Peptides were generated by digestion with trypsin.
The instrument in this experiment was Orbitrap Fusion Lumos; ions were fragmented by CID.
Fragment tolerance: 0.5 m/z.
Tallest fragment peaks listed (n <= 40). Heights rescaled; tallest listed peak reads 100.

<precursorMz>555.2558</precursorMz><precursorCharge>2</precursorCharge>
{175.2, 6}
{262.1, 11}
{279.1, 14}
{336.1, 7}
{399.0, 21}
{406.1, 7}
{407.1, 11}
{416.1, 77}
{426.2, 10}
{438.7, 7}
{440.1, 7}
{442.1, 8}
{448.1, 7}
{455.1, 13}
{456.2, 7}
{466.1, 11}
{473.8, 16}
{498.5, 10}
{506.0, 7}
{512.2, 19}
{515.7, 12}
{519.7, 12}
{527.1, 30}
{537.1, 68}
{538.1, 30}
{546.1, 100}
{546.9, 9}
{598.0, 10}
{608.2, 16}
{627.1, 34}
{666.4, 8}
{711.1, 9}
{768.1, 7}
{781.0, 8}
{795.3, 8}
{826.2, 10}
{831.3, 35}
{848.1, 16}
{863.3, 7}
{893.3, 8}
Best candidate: YDGFDIHSR
Probability correct: 0.99
PTMs: none
Chemical formula: C49H68N14O16
Theoretical neutral mass: 1108.4938 Da
Intensity explained: 54%
Bonds covered: 8 of 8
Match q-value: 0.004
Protein: Cubilin (Cubn, Q9JLB4)
Protein's organism: Mus musculus
Stretches of unproven order: none
What each peak is: 546.1: precursor-H2O++; 416.1: y7++; 831.3: y7+; 627.1: y5+; 399.0: y3+; 512.2: y4+; 848.1: b7+; 473.8: y8++; 279.1: b2+; 455.1: a4+; 262.1: y2+; 598.0: b5+; 711.1: b6+; 336.1: b3+; 175.2: y1+